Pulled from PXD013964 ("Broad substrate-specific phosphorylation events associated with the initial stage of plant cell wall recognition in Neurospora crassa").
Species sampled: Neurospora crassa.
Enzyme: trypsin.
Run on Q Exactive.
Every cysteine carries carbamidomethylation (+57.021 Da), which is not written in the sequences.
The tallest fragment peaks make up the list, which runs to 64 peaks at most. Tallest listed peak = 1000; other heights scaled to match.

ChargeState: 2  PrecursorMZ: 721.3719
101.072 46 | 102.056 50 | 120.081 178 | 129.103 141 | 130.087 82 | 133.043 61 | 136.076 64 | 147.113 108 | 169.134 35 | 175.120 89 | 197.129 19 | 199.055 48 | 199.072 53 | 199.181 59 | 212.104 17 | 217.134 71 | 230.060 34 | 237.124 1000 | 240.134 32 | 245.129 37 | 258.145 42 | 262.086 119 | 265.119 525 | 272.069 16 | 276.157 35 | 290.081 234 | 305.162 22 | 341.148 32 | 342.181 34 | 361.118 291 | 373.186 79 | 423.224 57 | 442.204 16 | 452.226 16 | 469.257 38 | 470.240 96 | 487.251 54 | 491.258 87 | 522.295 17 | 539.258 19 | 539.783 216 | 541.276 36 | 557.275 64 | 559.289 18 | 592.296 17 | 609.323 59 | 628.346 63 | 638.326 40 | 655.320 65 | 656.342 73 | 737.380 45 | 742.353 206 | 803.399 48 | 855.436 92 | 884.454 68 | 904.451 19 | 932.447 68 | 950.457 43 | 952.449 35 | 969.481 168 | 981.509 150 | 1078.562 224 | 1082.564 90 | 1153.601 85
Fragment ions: 147.113 y1; 276.157 y2; 423.224 y3; 522.295 y4; 609.323 y5; 737.380 y6; 884.454 y7; 981.509 y8; 491.258 y8²⁺; 1078.562 y9; 539.783 y9²⁺; 265.119 b2; 129.103 y1-H2O; 130.087 y1-NH3; 258.145 y2-H2O; 592.296 y5-NH3; 237.124 a2; 169.134 int(VP-CO); 197.129 int(VP); 217.134 int(PF-CO); 245.129 int(PF); 342.181 int(PPF); 373.186 int(PFQ); 470.240 int(PPFQ); 557.275 int(PPFQS); 559.289 int(PFQSV); 656.342 int(PPFQSV); 101.072 imm. Q; 102.056 imm. E; 120.081 imm. F; 136.076 imm. Y
Call: TYVPPFQSVFEK
Confidence: 0.99
Chemical formula: C70H100N14O19; Monoisotopic mass: 1440.7289 Da; Precursor mass error: +0.2 ppm; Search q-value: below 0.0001; Organism: Neurospora crassa